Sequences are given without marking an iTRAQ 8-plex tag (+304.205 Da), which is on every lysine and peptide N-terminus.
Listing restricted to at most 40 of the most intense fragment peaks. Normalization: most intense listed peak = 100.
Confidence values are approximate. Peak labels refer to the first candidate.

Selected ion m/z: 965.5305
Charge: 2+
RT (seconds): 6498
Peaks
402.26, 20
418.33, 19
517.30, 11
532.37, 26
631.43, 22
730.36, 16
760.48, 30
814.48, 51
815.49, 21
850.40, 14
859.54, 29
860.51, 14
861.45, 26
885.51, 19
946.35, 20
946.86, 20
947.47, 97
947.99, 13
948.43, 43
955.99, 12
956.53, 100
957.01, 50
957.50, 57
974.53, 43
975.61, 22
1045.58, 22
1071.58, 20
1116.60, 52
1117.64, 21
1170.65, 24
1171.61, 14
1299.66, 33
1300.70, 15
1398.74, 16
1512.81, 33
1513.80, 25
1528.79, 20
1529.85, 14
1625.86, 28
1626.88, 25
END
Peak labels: 402.26: y3 +LNR | 517.30: y4 +D | 814.48: y7 +PTV | 885.51: y8 +A | 1071.58: y10 +DA | 1170.65: y11 +V | 1299.66: y12 +E | 1398.74: y13 +V | 1512.81: y14 +N | 418.33: b1 +L | 532.37: b2 +N | 631.43: b3 +V | 760.48: b4 +E | 859.54: b5 +V | 974.53: b6 +D | 1045.58: b7 +A | 1116.60: b8 +A | 1528.79: b12 | 957.01: precursor-H2O++ | 815.49: y7 isotope | 860.51: b5 isotope | 975.61: b6 isotope | 1117.64: b8 isotope | 1171.61: y11 isotope | 1300.70: y12 isotope | 1513.80: y14 isotope | 1529.85: b12 isotope
Call: LNVEVDAAPTVDLNR [confident]
PTMs: only the fixed ones
Precursor error: -0.5 ppm
Explained intensity: 59%
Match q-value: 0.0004
Source protein: Keratin, type I cuticular Ha1 (KRT31, Q15323)
Species: Homo sapiens

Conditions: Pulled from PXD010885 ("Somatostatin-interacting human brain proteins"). The sample originates from Homo sapiens. The sample: material: brain frontal lobe extract; clinical group: non-dementia postmortem; extract: streptavidin affinity capture eluate with biotinylated somatostatin peptide baits; mixed baits: SST28, SST14, SST14Δ7–10 control. Digestion: trypsin. Run on Orbitrap Fusion ETD, fragmented with CID. MS2 resolution: low (0.5 m/z tolerance).